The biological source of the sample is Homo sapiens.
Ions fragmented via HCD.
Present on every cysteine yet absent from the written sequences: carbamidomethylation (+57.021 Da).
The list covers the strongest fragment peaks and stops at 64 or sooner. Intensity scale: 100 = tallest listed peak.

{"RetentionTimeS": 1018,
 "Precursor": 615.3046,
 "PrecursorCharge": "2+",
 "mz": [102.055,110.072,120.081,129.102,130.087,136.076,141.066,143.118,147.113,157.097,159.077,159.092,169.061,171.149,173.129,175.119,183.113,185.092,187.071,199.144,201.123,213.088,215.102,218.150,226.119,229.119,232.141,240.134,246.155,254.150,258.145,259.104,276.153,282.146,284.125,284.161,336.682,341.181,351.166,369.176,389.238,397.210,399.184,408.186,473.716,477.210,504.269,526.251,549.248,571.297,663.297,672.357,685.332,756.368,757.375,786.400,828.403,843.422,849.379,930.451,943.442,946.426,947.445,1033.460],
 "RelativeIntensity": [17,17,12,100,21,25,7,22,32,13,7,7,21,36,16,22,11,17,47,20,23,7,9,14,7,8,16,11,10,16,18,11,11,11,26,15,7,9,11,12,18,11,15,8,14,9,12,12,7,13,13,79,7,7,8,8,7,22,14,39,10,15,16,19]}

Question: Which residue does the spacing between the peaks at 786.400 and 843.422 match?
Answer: The residue matching the gap of 57.022 is glycine (G), residue mass 57.021.

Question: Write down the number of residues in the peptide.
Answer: Number of residues: 12.

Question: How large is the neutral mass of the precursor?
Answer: 1228.595 Da, found by subtracting 1.00728 from the m/z and multiplying the difference by 2.

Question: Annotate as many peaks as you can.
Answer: 147.113 = y1 +K; 276.153 = y2 +E; 389.238 = y3 +L; 504.269 = y4 +D; 672.357 = y6 +PA; 336.682 = y6²⁺; 786.400 = y7 +N; 843.422 = y8 +G; 930.451 = y9 +S; 187.071 = b2 +EG; 129.102 = y1-H2O; 130.087 = y1-NH3; 258.145 = y2-H2O; 169.061 = b2-H2O; 282.146 = b3-H2O; 369.176 = b4-H2O; 102.055 = a1; 159.077 = a2; 259.104 = SGN internal; 284.125 = PAD internal; 397.210 = PADL internal; 526.251 = PADLE internal

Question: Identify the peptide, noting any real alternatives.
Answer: EGLSGNPADLEK
Posterior probability: 0.99

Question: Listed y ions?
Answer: y1, y2, y3, y4, y6, y7, y8 and y9.

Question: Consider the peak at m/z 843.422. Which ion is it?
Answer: m/z: 843.422 | Ion: y8 | Description: the last 8 residues (GNPADLEK), charge 1+

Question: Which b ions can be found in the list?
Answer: b2.